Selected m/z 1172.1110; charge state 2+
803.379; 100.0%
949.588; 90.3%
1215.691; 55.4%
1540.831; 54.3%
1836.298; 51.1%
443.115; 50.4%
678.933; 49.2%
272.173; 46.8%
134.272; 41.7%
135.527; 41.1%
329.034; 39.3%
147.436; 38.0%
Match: (tmt)-GQGESDPLDHEPAVSPLLPR
Match probability: 60%
Observed mass: 2342.207 Da
Peaks accounted for: 272.173: y2, 803.379: b6, 949.588: y9, 1215.691: y11

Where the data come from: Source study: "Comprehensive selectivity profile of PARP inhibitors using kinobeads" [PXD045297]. The sample material stems from Homo sapiens. Sample details: material: lysate mix of HEK293, K-562, HepG2 cells and placenta; method: kinobeads pull-down, TMT labelled. The proteins underwent trypsin digestion.